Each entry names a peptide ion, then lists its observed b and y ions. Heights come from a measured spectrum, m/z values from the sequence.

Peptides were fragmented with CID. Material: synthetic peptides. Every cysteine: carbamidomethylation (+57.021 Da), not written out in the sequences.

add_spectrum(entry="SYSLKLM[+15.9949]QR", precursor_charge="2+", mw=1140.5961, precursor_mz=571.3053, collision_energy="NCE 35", mz=[175.119, 251.103, 290.160, 303.178, 338.135, 346.200, 402.742, 420.220, 446.258, 450.213, 451.219, 484.250, 527.789, 563.297, 579.314, 691.392, 692.398, 804.476, 839.433, 891.508, 967.492, 1054.571], height=[3, 18, 1, 10, 22, 12, 16, 1, 94, 31, 10, 1, 11, 100, 4, 63, 34, 22, 6, 33, 5, 1], assignment=["y1", "b2", "b5++", "y2", "b3", "y5++", "y6++", "b7++", "y7++", "y3", "b4", "b8++", "y8++", "y4", "b5", "y5", "b6", "y6", "b7", "y7", "b8", "y8"])

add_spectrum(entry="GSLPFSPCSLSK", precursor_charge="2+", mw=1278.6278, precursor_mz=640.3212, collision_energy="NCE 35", mz=[234.145, 258.145, 346.176, 347.229, 355.198, 434.261, 463.226, 511.752, 568.294, 589.298, 594.292, 611.810, 691.344, 778.376, 846.381, 925.445, 933.413, 1022.498, 1046.498, 1133.530, 1135.582], height=[1, 1, 1, 1, 1, 1, 1, 100, 13, 6, 1, 14, 11, 8, 1, 4, 1, 26, 2, 4, 1], assignment=["y2", "b3", "y6++", "y3", "b4", "y4", "y8++", "y9++", "y10++", "b6", "y5", "y11++", "y6", "y7", "b8", "y8", "b9", "y9", "b10", "b11", "y10"])

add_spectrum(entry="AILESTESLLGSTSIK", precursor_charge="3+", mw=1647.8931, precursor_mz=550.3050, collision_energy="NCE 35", mz=[174.118, 185.128, 260.197, 268.158, 298.213, 347.229, 353.211, 409.753, 427.255, 448.277, 453.269, 514.287, 517.790, 535.309, 568.314, 592.330, 611.830, 615.335, 676.351, 705.414, 732.893, 744.377, 789.435, 818.498, 831.409, 905.530, 944.494, 1034.573, 1057.578, 1302.679], height=[1, 9, 1, 1, 4, 2, 6, 1, 6, 2, 3, 9, 10, 23, 4, 56, 5, 4, 12, 20, 100, 3, 2, 1, 7, 1, 17, 1, 1, 1], assignment=["y3++", "b2", "y2", "y5++", "b3", "y3", "y7++", "y8++", "b4", "y4", "y9++", "b5", "y10++", "y5", "y11++", "y6", "y12++", "b6", "y13++", "y7", "y14++", "b7", "y15++", "y8", "b8", "y9", "b9", "y10", "b10", "b13"])

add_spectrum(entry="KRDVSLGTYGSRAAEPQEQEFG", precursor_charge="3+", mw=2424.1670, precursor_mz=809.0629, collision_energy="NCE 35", mz=[250.153, 285.203, 350.211, 352.150, 400.230, 429.246, 480.209, 499.299, 510.777, 539.288, 582.804, 586.331, 609.251, 631.294, 660.855, 674.810, 696.373, 699.415, 703.321, 731.892, 756.436, 784.852, 796.413, 834.363, 835.376, 844.939, 857.484, 863.887, 908.969, 920.429, 963.405, 973.490, 1013.479, 1020.547, 1034.443, 1037.519, 1070.993, 1077.569, 1102.041, 1105.480, 1149.043, 1164.601, 1175.575, 1261.581, 1348.613, 1391.739, 1405.634, 1462.776, 1568.698], height=[1, 1, 1, 1, 1, 1, 1, 1, 1, 1, 1, 1, 1, 1, 5, 1, 5, 1, 1, 29, 1, 17, 100, 33, 13, 1, 1, 1, 18, 1, 5, 27, 1, 1, 1, 22, 1, 1, 38, 1, 1, 1, 1, 1, 1, 1, 1, 1, 1], assignment=["b4++", "b2", "b6++", "y3", "b3", "b8++", "y4", "b4", "b9++", "b10++", "b11++", "b5", "y5", "y11++", "b12++", "y12++", "b13++", "b6", "y13++", "b14++", "b7", "y14++", "b15++", "y7", "y15++", "b16++", "b8", "y16++", "b17++", "y17++", "y8", "b18++", "y19++", "b9", "y9", "b19++", "y20++", "b10", "b20++", "y10", "y21++", "b11", "b21++", "y11", "y12", "b13", "y13", "b14", "y14"])

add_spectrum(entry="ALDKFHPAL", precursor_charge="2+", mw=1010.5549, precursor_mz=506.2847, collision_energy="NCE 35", mz=[185.128, 203.139, 219.129, 288.163, 300.155, 300.192, 356.692, 356.711, 405.219, 414.224, 428.250, 437.251, 440.737, 470.766, 575.319, 584.319, 712.378, 712.414, 809.430, 827.441, 880.468, 940.525], height=[7, 3, 1, 1, 57, 57, 4, 4, 17, 14, 3, 3, 97, 7, 4, 9, 100, 100, 2, 22, 1, 1], assignment=["b2", "y2", "y4++", "b5++", "b3", "y3", "b6++", "y6++", "b7++", "y7++", "b4", "y4", "b8++", "y8++", "b5", "y5", "b6", "y6", "b7", "y7", "b8", "y8"])

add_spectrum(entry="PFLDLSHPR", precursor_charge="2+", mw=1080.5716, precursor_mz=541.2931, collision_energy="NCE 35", mz=[175.119, 245.128, 272.172, 305.177, 358.213, 362.690, 405.711, 409.231, 419.233, 454.237, 473.239, 492.767, 496.263, 586.324, 609.347, 673.356, 724.374, 810.414, 837.458, 907.467, 984.526], height=[11, 42, 58, 1, 16, 3, 4, 22, 21, 9, 41, 35, 57, 22, 42, 15, 69, 45, 100, 7, 12], assignment=["y1", "b2", "y2", "y5++", "b3", "y6++", "b7++", "y3", "y7++", "b8++", "b4", "y8++", "y4", "b5", "y5", "b6", "y6", "b7", "y7", "b8", "y8"])

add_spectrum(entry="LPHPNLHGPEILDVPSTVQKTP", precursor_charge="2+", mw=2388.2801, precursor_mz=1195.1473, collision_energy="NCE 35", mz=[345.213, 348.203, 473.272, 559.299, 572.340, 672.383, 673.388, 717.380, 760.420, 762.419, 766.915, 809.442, 815.441, 857.473, 859.460, 866.463, 909.481, 916.002, 956.541, 959.015, 963.516, 973.023, 1021.549, 1023.044, 1071.568, 1087.092, 1090.079, 1092.558, 1137.616, 1138.605, 1184.652, 1205.643, 1297.736, 1318.727, 1426.779, 1433.754, 1523.832, 1532.822, 1580.853, 1629.875, 1716.907, 1717.912, 1817.954, 1830.996, 1917.023, 1945.039], height=[1, 1, 2, 1, 1, 2, 2, 2, 1, 1, 2, 9, 1, 20, 3, 4, 2, 3, 39, 7, 1, 14, 32, 14, 7, 38, 100, 7, 68, 25, 1, 6, 2, 5, 1, 47, 3, 35, 10, 1, 1, 3, 1, 1, 4, 1], assignment=["y3", "b3", "y4", "b5", "y5", "b6", "y6", "b13++", "y7", "y14++", "b14++", "b7", "b15++", "y8", "y16++", "b8", "b17++", "y17++", "y9", "b18++", "b9", "y18++", "y19++", "b19++", "y10", "b20++", "y20++", "b10", "b21++", "y21++", "y11", "b11", "y12", "b12", "y13", "b13", "y14", "b14", "y15", "b15", "b16", "y16", "b17", "y17", "b18", "y18"])

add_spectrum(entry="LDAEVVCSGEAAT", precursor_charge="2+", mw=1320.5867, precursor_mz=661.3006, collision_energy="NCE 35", mz=[191.103, 229.118, 262.140, 300.155, 391.182, 429.198, 448.204, 528.266, 535.236, 627.335, 695.266, 787.365, 794.335, 874.398, 893.403, 931.419, 1022.446, 1060.462, 1093.483, 1131.499, 1202.536, 1208.510], height=[1, 2, 2, 5, 2, 12, 6, 74, 14, 100, 87, 20, 65, 12, 9, 2, 1, 10, 1, 13, 11, 1], assignment=["y2", "b2", "y3", "b3", "y4", "b4", "y5", "b5", "y6", "b6", "y7", "b7", "y8", "b8", "y9", "b9", "y10", "b10", "y11", "b11", "b12", "y12"])

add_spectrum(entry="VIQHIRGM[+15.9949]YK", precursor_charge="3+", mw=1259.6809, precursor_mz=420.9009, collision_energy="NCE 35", mz=[147.113, 155.592, 213.160, 229.109, 296.184, 310.176, 335.671, 341.218, 374.235, 392.213, 402.746, 460.742, 476.263, 478.277, 514.233, 524.771, 557.795, 581.313, 591.361, 670.334, 783.418, 920.477], height=[1, 1, 5, 1, 1, 1, 2, 1, 1, 4, 1, 8, 1, 1, 1, 100, 1, 29, 1, 1, 1, 1], assignment=["y1", "y2++", "b2", "y3++", "b5++", "y2", "y5++", "b3", "b6++", "y6++", "b7++", "y7++", "b8++", "b4", "y4", "y8++", "b9++", "y9++", "b5", "y5", "y6", "y7"])

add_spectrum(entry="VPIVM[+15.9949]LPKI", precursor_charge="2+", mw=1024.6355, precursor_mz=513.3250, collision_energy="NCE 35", mz=[197.128, 260.197, 309.188, 310.213, 357.250, 409.281, 415.264, 447.778, 463.791, 470.334, 556.316, 617.369, 669.400, 716.438, 766.453, 829.522, 894.548, 926.574], height=[4, 1, 1, 4, 5, 2, 4, 3, 100, 2, 2, 6, 9, 12, 2, 14, 1, 4], assignment=["b2", "y2", "y5++", "b3", "y3", "b4", "y7++", "b8++", "y8++", "y4", "b5", "y5", "b6", "y6", "b7", "y7", "b8", "y8"])

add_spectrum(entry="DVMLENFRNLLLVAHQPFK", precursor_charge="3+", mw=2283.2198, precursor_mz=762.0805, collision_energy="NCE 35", mz=[215.103, 260.150, 294.181, 328.679, 346.143, 364.198, 391.234, 413.732, 459.227, 470.274, 503.245, 519.293, 560.266, 583.358, 588.270, 616.808, 640.380, 656.352, 673.350, 702.313, 718.430, 727.389, 729.892, 779.427, 814.945, 826.457, 848.986, 849.381, 883.475, 913.507, 939.541, 947.504, 970.049, 1005.482, 1035.569, 1052.625, 1069.564, 1119.525, 1165.709, 1232.609, 1279.752, 1345.693, 1435.853, 1458.777, 1557.846, 1628.883], height=[1, 4, 6, 7, 11, 7, 25, 13, 9, 14, 13, 16, 36, 6, 9, 65, 11, 60, 80, 10, 22, 100, 38, 11, 12, 84, 35, 35, 36, 62, 71, 83, 69, 8, 78, 22, 56, 16, 4, 23, 6, 19, 2, 9, 5, 5], assignment=["b2", "y4++", "y2", "y5++", "b3", "y6++", "y3", "y7++", "b4", "y8++", "b8++", "y4", "b9++", "y10++", "b5", "b10++", "y11++", "y5", "b11++", "b6", "y12++", "y6", "b12++", "b13++", "b14++", "y7", "y14++", "b7", "b15++", "y15++", "y8", "b16++", "y16++", "b8", "y17++", "y9", "b18++", "b9", "y10", "b10", "y11", "b11", "y12", "b12", "b13", "b14"])

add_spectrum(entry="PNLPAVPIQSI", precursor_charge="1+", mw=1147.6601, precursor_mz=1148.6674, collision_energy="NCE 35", mz=[325.187, 347.193, 422.240, 460.277, 493.277, 557.329, 592.345, 656.398, 689.398, 727.435, 802.482, 824.488, 930.541, 937.572, 1017.573, 1051.615], height=[3, 3, 1, 1, 7, 89, 100, 15, 2, 1, 16, 53, 21, 24, 23, 1], assignment=["b3", "y3", "b4", "y4", "b5", "y5", "b6", "y6", "b7", "y7", "b8", "y8", "b9", "y9", "b10", "y10"])

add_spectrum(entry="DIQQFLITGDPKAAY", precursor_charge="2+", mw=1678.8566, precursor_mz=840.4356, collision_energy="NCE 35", mz=[253.118, 324.155, 357.177, 361.179, 452.250, 468.245, 485.235, 549.303, 598.322, 632.304, 662.351, 664.330, 678.862, 714.380, 721.352, 726.380, 745.388, 749.899, 782.922, 822.399, 858.472, 935.483, 959.520, 1016.541, 1048.567, 1131.568, 1195.636, 1228.621, 1323.694, 1356.716, 1427.753, 1451.753, 1498.790], height=[2, 2, 3, 1, 2, 1, 6, 81, 1, 20, 1, 22, 2, 32, 58, 19, 41, 100, 1, 75, 47, 43, 55, 13, 27, 33, 12, 1, 7, 8, 13, 1, 8], assignment=["y2", "y3", "b3", "y7++", "y4", "y9++", "b4", "y5", "y11++", "b5", "y12++", "y6", "b12++", "b13++", "y7", "y13++", "b6", "b14++", "y14++", "y8", "b7", "y9", "b8", "b9", "y10", "b10", "y11", "b11", "y12", "b12", "b13", "y13", "b14"])